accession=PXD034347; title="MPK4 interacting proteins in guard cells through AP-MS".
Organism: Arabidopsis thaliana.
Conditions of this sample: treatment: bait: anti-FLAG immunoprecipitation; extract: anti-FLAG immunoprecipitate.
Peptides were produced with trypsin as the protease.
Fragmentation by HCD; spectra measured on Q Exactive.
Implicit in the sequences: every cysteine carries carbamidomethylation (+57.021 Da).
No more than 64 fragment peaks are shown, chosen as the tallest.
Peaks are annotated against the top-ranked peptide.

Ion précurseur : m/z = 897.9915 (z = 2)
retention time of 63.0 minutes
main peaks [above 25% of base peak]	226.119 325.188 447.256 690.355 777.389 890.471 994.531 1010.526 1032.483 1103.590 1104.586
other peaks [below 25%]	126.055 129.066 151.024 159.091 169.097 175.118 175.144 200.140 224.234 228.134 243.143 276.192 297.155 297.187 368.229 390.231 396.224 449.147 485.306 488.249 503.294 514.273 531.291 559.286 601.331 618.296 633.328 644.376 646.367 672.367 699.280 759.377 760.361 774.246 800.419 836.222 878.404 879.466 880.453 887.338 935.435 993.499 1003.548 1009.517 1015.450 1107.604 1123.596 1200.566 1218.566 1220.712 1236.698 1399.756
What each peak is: 169.097 = b2, 175.118 = y1, 297.155 = b3, 325.188 = int. PQV, 368.229 = a4, 396.224 = b4, 488.249 = int. PQVY, 503.294 = y4, 531.291 = a5, 559.286 = b5, 601.331 = int. PQVYI, 644.376 = a6, 672.367 = b6, 800.419 = y7, 879.466 = y8-H2O, 880.453 = y8-NH3, 993.499 = y9-NH3, 1010.526 = y9, 1123.596 = y10, 1236.698 = y11, 1399.756 = y12
First choice: APQVYILP(+15.99)PPAEQLSR
Match probability: 0.65
Next best: APQVYILPP(+15.99)PAEQLSR (0.10)
Measured neutral mass: 1793.968 Da